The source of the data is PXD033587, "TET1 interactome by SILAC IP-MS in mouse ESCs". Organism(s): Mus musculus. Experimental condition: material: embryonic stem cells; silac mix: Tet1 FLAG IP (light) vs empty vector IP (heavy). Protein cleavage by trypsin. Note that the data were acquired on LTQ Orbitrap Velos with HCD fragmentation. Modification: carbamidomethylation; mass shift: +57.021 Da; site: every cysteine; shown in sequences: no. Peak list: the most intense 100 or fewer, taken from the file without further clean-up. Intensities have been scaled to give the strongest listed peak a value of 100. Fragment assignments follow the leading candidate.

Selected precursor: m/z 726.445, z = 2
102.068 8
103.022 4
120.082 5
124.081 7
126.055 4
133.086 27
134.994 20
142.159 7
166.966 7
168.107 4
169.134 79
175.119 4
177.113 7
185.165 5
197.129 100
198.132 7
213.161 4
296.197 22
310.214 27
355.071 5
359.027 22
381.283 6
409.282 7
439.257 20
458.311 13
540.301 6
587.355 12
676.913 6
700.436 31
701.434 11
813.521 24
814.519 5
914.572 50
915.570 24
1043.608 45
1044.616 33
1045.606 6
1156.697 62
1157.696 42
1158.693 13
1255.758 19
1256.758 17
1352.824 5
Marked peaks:
175.119,y1
458.311,y4
587.355,y5
700.436,y6
813.521,y7
914.572,y8
1043.608,y9
1156.697,y10
1255.758,y11
1352.824,y12
676.913,y12^2
197.129,b2
296.197,b3
409.282,b4
169.134,a2
185.165,VL-CO internal
213.161,VL internal
310.214,PVL internal
439.257,PVLE internal
540.301,PVLET internal
198.132,b2 13C
701.434,y6 13C
814.519,y7 13C
915.570,y8 13C
1044.616,y9 13C
1157.696,y10 13C
1158.693,y10 13C2
1256.758,y11 13C
First choice: VPVLETLIELVAR (confidence 0.99)
Mods: none
Calculated monoisotopic mass: 1450.8759 Da
Intensity explained: 84%
Cleavages seen: 10 of 12
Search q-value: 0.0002
Organism: Mus musculus